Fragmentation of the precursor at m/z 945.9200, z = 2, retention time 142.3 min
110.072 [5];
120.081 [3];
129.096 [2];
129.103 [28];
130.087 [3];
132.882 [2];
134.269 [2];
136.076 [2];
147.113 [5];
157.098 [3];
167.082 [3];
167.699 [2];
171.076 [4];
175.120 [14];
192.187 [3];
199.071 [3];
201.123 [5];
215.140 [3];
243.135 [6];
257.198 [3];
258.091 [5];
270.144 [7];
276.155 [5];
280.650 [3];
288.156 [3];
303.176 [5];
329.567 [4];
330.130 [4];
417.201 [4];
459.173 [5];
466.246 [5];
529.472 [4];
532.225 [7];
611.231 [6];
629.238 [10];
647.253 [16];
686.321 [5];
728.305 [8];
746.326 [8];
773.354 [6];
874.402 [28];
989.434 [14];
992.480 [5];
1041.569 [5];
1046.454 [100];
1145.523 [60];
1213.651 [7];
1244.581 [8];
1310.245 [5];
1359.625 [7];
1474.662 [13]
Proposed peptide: SSLEDDVVGDTSGYYQR
Estimated probability: 0.99
Modifications: none; Monoisotopic mass: 1889.8279 Da; Precursor mass error: -1.3 ppm; Explained intensity: 81%; Taxon: Homo sapiens
What each peak is: y1 (175.120), y2 (303.176), y3 (466.246), y5 (686.321), y6 (773.354), y7 (874.402), y8 (989.434), y9 (1046.454), y10 (1145.523), y11 (1244.581), y12 (1359.625), y13 (1474.662), b3 (288.156), b4 (417.201), b5 (532.225), b6 (647.253), b7 (746.326), b3-H2O (270.144), b6-H2O (629.238), b7-H2O (728.305), internal VG-CO (129.103), internal VG (157.098), internal SL (201.123), internal LE-CO (215.140), internal LE (243.135), internal DDV (330.130), internal EDDV (459.173), immonium Y (136.076)

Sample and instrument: Organism: Homo sapiens. The sample: strain: HEK293T; material: cells; method: Q Exactive, data-dependent MS/MS. MS/MS fragmentation: HCD.